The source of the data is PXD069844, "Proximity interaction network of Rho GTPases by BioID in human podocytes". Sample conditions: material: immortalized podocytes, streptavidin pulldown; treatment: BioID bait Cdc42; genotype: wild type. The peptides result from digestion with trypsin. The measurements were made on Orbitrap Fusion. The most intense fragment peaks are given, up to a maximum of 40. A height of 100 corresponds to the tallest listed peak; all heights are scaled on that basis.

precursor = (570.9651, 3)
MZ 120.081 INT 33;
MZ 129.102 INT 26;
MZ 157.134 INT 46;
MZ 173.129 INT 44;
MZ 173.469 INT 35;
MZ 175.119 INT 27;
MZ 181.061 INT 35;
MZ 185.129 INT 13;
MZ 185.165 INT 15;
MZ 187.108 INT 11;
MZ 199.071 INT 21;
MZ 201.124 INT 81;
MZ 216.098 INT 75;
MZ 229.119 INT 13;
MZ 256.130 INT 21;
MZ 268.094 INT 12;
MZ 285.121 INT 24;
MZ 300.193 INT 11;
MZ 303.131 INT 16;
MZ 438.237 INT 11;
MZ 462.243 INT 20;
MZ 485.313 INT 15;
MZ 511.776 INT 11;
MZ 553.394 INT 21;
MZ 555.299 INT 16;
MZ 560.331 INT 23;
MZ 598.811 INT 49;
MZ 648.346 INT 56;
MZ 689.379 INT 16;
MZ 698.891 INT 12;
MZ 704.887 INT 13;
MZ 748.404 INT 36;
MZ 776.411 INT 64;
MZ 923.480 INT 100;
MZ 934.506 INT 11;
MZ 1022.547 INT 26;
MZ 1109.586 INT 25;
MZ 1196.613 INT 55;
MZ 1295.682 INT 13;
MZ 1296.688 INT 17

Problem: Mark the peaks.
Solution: y7 at 923.480 | int(SI) at 201.124 | b2 at 216.098 | y6 at 776.411 | y11(2+) at 648.346 | y10 at 1196.613 | y10(2+) at 598.811 | int(SI-CO) at 173.129 | y13(2+) at 748.404 | F immonium at 120.081 | y1 at 175.119 | y8 at 1022.547 | y9 at 1109.586 | b3-H2O at 285.121 | y4 at 560.331 | b2-NH3 at 199.071 | y7(2+) at 462.243 | y11 M+1 at 1296.688 | b3 at 303.131 | y9(2+) at 555.299 | y5 at 689.379 | y12(2+) at 704.887 | y11 at 1295.682 | y8(2+) at 511.776 | int(SIV) at 300.193 | int(VS) at 187.108

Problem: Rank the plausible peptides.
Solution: SQSIVSSVFSEAWKR
Estimated probability: 99%

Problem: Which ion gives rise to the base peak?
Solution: The m/z 923.480 peak is y7, meaning the last 7 residues (FSEAWKR), charge 1+.

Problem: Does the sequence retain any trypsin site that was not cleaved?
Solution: Total missed: 1 (after K14).

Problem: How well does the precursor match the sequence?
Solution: Error -0.1 ppm vs. calculated m/z 570.9652.

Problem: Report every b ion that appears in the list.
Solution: b2 and b3.